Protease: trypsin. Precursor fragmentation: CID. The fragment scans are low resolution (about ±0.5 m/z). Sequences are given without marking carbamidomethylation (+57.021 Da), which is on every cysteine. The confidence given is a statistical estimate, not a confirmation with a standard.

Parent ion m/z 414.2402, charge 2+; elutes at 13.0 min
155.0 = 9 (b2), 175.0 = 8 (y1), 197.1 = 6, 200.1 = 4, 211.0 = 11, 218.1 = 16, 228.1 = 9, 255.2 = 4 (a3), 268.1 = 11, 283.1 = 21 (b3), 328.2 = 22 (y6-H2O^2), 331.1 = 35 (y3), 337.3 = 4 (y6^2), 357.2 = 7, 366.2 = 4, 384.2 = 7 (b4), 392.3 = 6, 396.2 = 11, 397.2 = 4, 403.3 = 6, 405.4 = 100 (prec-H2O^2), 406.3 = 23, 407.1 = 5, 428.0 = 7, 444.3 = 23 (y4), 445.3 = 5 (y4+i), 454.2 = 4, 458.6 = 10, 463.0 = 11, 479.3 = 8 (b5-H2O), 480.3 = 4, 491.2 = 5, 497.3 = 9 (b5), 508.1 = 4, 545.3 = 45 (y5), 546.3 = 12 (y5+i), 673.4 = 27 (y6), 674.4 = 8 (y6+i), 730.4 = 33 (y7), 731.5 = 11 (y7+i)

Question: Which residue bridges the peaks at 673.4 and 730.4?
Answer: Peak-to-peak difference 57.0; matches glycine (G), residue mass 57.0.

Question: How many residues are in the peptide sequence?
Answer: The peptide is 8 residues long.

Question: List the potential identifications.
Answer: PGQTIGVR - 0.99

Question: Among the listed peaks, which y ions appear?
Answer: y1, y3, y4, y5, y6 and y7.

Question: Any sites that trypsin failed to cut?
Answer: None present.

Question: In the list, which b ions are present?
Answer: b2, b3, b4 and b5.